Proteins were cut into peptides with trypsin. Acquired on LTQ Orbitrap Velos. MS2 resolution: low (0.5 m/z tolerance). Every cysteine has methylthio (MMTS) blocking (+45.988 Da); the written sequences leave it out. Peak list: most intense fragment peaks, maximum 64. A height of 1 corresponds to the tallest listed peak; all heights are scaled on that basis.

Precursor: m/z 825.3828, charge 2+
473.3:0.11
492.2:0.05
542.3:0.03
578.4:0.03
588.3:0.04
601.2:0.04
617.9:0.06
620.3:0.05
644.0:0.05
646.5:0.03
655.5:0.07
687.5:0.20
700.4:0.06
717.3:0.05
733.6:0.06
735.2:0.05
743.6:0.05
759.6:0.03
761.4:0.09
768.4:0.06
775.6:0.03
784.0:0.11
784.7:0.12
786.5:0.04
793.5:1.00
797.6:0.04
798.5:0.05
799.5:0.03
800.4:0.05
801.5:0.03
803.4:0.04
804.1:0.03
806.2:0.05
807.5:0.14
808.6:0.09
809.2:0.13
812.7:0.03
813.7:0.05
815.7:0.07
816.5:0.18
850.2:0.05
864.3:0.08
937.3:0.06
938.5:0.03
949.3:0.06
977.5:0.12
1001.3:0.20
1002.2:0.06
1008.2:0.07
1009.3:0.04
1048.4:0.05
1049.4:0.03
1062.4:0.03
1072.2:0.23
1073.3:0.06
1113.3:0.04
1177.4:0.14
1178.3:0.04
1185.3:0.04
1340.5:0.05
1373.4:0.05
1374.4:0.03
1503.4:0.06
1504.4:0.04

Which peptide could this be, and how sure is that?
YLSTLAHM(ox)EDYYK (secure)

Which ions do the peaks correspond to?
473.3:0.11 [unknown]
492.2:0.05 [unknown]
542.3:0.03 [unknown]
578.4:0.03 [unknown]
588.3:0.04 [y4]
601.2:0.04 [unknown]
617.9:0.06 [unknown]
620.3:0.05 [unknown]
644.0:0.05 [unknown]
646.5:0.03 [unknown]
655.5:0.07 [unknown]
687.5:0.20 [y11^2]
700.4:0.06 [unknown]
717.3:0.05 [y5]
733.6:0.06 [unknown]
735.2:0.05 [unknown]
743.6:0.05 [unknown]
759.6:0.03 [unknown]
761.4:0.09 [unknown]
768.4:0.06 [b7-H2O]
775.6:0.03 [unknown]
784.0:0.11 [unknown]
784.7:0.12 [unknown]
786.5:0.04 [unknown]
793.5:1.00 [unknown]
797.6:0.04 [unknown]
798.5:0.05 [unknown]
799.5:0.03 [unknown]
800.4:0.05 [unknown]
801.5:0.03 [unknown]
803.4:0.04 [unknown]
804.1:0.03 [unknown]
806.2:0.05 [unknown]
807.5:0.14 [unknown]
808.6:0.09 [unknown]
809.2:0.13 [unknown]
812.7:0.03 [unknown]
813.7:0.05 [unknown]
815.7:0.07 [unknown]
816.5:0.18 [precursor-H2O^2]
850.2:0.05 [unknown]
864.3:0.08 [y6]
937.3:0.06 [unknown]
938.5:0.03 [unknown]
949.3:0.06 [unknown]
977.5:0.12 [unknown]
1001.3:0.20 [y7]
1002.2:0.06 [y7 M+1]
1008.2:0.07 [unknown]
1009.3:0.04 [unknown]
1048.4:0.05 [unknown]
1049.4:0.03 [unknown]
1062.4:0.03 [b9]
1072.2:0.23 [y8]
1073.3:0.06 [y8 M+1]
1113.3:0.04 [unknown]
1177.4:0.14 [b10]
1178.3:0.04 [b10 M+1]
1185.3:0.04 [y9]
1340.5:0.05 [b11]
1373.4:0.05 [y11]
1374.4:0.03 [y11 M+1]
1503.4:0.06 [b12]
1504.4:0.04 [b12 M+1]

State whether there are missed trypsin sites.
None.

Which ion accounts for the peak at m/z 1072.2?
Assignment for m/z 1072.2: y8, i.e. the last 8 residues (AHMEDYYK), charge 1+.